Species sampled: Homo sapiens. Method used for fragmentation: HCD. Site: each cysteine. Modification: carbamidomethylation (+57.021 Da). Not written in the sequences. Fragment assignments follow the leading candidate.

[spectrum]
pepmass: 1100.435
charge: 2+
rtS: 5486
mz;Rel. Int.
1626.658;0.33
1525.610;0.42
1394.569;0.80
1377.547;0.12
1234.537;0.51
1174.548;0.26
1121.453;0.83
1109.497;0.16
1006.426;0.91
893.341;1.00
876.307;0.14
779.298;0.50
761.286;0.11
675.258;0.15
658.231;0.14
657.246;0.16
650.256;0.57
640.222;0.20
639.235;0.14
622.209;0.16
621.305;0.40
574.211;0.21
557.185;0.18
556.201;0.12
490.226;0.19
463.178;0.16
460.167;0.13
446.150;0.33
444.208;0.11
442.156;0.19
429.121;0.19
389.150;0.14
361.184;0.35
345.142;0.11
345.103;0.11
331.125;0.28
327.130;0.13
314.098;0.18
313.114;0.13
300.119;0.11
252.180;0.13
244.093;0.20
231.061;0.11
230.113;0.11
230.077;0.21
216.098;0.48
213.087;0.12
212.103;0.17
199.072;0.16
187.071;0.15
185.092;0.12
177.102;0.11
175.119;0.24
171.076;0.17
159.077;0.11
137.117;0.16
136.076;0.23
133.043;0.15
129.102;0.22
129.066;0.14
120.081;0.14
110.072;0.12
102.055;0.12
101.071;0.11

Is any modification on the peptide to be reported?
Negative.

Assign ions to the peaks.
imm(Q) = 101.071 | imm(E) = 102.055 | imm(C(cam)) = 133.043 | y2-H2O = 187.071 | b2-NH3 = 199.072 | QT-H2O internal = 212.103 | b2 = 216.098 | ND internal = 230.077 | QT internal = 230.113 | DD internal = 231.061 | DQ internal = 244.093 | b3-H2O = 313.114 | b3-NH3 = 314.098 | DQT-H2O internal = 327.130 | b3 = 331.125 | NDD internal = 345.103 | DQT internal = 345.142 | y3 = 361.184 | CLD internal = 389.150 | b4-NH3 = 429.121 | b4 = 446.150 | DDQT internal = 460.167 | y4 = 490.226 | b5-H2O = 556.201 | b5-NH3 = 557.185 | b5 = 574.211 | y5 = 650.256 | b6-H2O = 657.246 | b6-NH3 = 658.231 | b6 = 675.258 | y6-H2O = 761.286 | y6 = 779.298 | y7 = 893.341 | y8 = 1006.426 | y9 = 1121.453 | y10 = 1234.537 | y11-NH3 = 1377.547 | y11 = 1394.569 | y12 = 1525.610 | y13 = 1626.658

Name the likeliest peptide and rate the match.
1) TNDDQTMCLDINECERDA, probability 99%

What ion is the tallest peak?
The peak at m/z 893.341 is y7: the last 7 residues (NECERDA), charge 1+.